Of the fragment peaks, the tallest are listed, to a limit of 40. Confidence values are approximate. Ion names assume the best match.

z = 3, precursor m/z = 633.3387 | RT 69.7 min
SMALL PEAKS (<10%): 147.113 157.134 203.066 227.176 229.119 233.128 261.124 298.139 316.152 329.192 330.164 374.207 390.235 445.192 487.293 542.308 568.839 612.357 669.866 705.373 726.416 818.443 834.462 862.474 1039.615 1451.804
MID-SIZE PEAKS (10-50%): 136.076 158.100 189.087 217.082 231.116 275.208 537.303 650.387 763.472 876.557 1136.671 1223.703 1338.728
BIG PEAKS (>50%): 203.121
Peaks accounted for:
147.113  y1 +K
275.208  y2 +K
390.235  y3 +D
537.303  y4 +F
650.387  y5 +L
763.472  y6 +L
876.557  y7 +I
1039.615  y8 +Y
1136.671  y9 +P
568.839  y9²⁺
1223.703  y10 +S
612.357  y10²⁺
1338.728  y11 +D
669.866  y11²⁺
1451.804  y12 +L
726.416  y12²⁺
231.116  b2 +MV
203.121  a2
189.087  int. SE-CO
203.066  int. DS
217.082  int. SE
227.176  int. IL
229.119  int. LD
233.128  int. PY-CO
261.124  int. PY
298.139  int. VSE-H2O
316.152  int. VSE
330.164  int. SEL
374.207  int. PYI
445.192  int. SELD
487.293  int. PYIL
136.076  immonium Y
Best hit: MVSELDSPYILLFDKK - firm, 99%
Chemical formula: C88H140N18O26S
Calculated mass: 1896.9907 Da
Intensity explained: 85%
Cleavages seen: 13 of 15
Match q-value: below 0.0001
From protein: Chaperonin GroEL (groEL, A0ABY0TZC6)
Stretches of unproven order: M1-V2, S3-E4

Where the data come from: In terms of species, the sample is from Maribacter sp. MAR_2009_72. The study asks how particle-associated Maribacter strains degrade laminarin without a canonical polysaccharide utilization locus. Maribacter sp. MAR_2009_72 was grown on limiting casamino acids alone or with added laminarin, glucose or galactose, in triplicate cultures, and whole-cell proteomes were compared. Sample conditions: strain: MAR_2009_72 (DSM 29384); material: cells; medium: HaHa_100V with 0.3 g/L casamino acids; treatment: galactose; dose: 2 g/L; time: harvest at OD600 0.25. Digestion: trypsin. Mass spectrometer: Q Exactive HF. Fragmentation method: HCD.